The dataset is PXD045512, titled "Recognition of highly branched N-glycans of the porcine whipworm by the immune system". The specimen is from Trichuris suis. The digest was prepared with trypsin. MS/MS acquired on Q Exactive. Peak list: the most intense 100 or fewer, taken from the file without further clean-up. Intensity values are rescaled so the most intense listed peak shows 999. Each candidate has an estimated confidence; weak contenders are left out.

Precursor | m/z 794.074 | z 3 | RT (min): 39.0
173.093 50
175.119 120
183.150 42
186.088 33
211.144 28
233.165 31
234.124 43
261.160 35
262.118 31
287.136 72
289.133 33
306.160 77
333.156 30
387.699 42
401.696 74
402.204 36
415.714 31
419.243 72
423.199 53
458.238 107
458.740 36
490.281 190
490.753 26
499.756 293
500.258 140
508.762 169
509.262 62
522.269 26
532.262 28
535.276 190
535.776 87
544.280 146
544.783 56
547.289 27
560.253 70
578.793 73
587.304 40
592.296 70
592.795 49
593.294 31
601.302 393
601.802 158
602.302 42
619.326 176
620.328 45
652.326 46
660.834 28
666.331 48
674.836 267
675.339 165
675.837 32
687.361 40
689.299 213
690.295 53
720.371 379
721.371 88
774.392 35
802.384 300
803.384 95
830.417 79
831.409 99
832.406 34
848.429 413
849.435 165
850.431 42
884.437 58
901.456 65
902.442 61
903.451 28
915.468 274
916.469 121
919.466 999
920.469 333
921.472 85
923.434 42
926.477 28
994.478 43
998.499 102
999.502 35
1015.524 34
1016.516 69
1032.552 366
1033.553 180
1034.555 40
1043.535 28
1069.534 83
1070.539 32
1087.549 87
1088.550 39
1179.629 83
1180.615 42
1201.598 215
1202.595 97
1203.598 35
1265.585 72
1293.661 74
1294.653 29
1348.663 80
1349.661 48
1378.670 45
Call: N(+0.98)GLHHEILTANFLAQTEALMR
Probability: 0.98
Modifications: deamidation on N1; Share of listed intensity explained: 91%; Organism: Trichuris suis; Measured neutral mass: 2379.200 Da; Residues the ladder does not order: N1-H4
Interpreted peaks:
175.119: y_1
306.160: y_2
419.243: y_3
490.281: y_4
619.326: y_5
720.371: y_6
848.429: y_7
919.466: y_8
1032.552: y_9
1179.629: y_10
1293.661: y_11
423.199: b_4
560.253: b_5
689.299: b_6
802.384: b_7
401.696: b_7 2+
915.468: b_8
458.238: b_8 2+
1016.516: b_9
508.762: b_9 2+
1087.549: b_10
544.280: b_10 2+
1201.598: b_11
601.302: b_11 2+
1348.663: b_12
674.836: b_12 2+
289.133: y_2-NH3
830.417: y_7-H2O
831.409: y_7-NH3
415.714: y_7-H2O 2+
901.456: y_8-H2O
902.442: y_8-NH3
1015.524: y_9-NH3
998.499: b_9-H2O
499.756: b_9-H2O 2+
1069.534: b_10-H2O
535.276: b_10-H2O 2+
592.296: b_11-H2O 2+
532.262: a_5
774.392: a_7
173.093: TA internal
186.088: AN internal
233.165: FL-CO internal
234.124: NF-CO internal
261.160: FL internal
262.118: NF internal
287.136: TAN internal
333.156: ANF internal
458.740: b_8 2+ 13C
500.258: b_9-H2O 2+ 13C
509.262: b_9 2+ 13C
535.776: b_10-H2O 2+ 13C
544.783: b_10 2+ 13C
592.795: b_11-H2O 2+ 13C
593.294: b_11-H2O 2+ 13C2
601.802: b_11 2+ 13C
602.302: b_11 2+ 13C2
620.328: y_5 13C
675.339: b_12 2+ 13C
675.837: b_12 2+ 13C2
721.371: y_6 13C
803.384: b_7 13C
832.406: y_7-NH3 13C
849.435: y_7 13C
850.431: y_7 13C2
903.451: y_8-NH3 13C
916.469: b_8 13C
920.469: y_8 13C
921.472: y_8 13C2
999.502: b_9-H2O 13C
1033.553: y_9 13C
1034.555: y_9 13C2
1070.539: b_10-H2O 13C
1088.550: b_10 13C
1202.595: b_11 13C
1203.598: b_11 13C2
1349.661: b_12 13C